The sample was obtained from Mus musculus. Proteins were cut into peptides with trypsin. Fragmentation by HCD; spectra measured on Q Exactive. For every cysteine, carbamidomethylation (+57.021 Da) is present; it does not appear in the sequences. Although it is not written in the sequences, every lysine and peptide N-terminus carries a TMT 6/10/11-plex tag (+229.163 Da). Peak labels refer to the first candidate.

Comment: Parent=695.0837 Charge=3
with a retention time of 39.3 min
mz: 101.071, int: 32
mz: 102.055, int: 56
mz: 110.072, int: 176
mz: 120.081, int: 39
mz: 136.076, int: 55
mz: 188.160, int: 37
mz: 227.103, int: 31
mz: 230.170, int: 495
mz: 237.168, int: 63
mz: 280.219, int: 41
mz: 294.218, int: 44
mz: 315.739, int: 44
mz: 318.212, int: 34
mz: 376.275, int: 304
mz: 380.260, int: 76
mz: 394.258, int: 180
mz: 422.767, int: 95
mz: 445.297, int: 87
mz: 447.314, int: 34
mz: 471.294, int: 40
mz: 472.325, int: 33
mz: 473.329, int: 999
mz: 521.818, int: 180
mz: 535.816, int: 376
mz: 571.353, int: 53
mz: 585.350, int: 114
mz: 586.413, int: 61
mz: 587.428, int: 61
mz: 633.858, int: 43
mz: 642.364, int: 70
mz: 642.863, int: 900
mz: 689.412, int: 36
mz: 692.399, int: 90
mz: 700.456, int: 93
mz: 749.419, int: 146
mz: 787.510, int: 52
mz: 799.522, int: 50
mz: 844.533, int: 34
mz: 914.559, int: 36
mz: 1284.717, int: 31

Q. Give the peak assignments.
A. 376.275 -> y1; 473.329 -> y2; 237.168 -> y2++; 586.413 -> y3; 700.456 -> y4; 799.522 -> y5; 914.559 -> y6; 587.428 -> b1; 294.218 -> b1++; 787.510 -> b3; 394.258 -> b3++; 844.533 -> b4; 422.767 -> b4++; 471.294 -> b5++; 535.816 -> b6++; 585.350 -> b7++; 1284.717 -> b8; 642.863 -> b8++; 692.399 -> b9++; 749.419 -> b10++; 633.858 -> b8-H2O++; 689.412 -> p-NH3+++; 227.103 -> int PE; 102.055 -> E immonium; 230.170 -> tag ion

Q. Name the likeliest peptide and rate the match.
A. KAEGPEVDVNLPK (confidence 99%)